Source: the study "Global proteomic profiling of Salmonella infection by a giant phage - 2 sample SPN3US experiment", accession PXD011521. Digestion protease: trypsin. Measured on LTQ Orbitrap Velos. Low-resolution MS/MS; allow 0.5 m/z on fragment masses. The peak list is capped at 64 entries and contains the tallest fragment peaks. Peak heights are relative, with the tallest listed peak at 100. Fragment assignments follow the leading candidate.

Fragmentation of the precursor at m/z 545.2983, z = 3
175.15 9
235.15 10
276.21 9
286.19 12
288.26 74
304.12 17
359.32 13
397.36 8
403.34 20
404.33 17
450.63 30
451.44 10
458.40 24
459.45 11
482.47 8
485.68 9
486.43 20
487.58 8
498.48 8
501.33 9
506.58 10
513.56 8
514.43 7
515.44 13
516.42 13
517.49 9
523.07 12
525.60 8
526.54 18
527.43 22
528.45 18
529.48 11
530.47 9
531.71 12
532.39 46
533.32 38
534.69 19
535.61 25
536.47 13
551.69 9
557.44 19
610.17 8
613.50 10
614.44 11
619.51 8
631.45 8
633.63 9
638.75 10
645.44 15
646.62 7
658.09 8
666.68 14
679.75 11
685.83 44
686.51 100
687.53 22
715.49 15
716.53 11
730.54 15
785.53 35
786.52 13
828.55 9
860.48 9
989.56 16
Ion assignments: 175.15 [y1]; 276.21 [y2]; 397.36 [b4]; 450.63 [b9-H2O++]; 498.48 [b5]; 532.39 [y4]; 613.50 [b6]; 619.51 [y11++]; 645.44 [y5]; 646.62 [y5 isotope]; 730.54 [b14++]; 989.56 [b10]
First choice: IGIITN(+0.98)GFTALQQTR
Match confidence: 90%
Formula: C72H120N20O23 | Calculated mass: 1632.8835 Da | Error: -6.4 ppm | Share of listed intensity explained: 17% | Cleavages seen: 7 of 14 | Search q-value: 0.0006 | Neutral mass: 1632.873 Da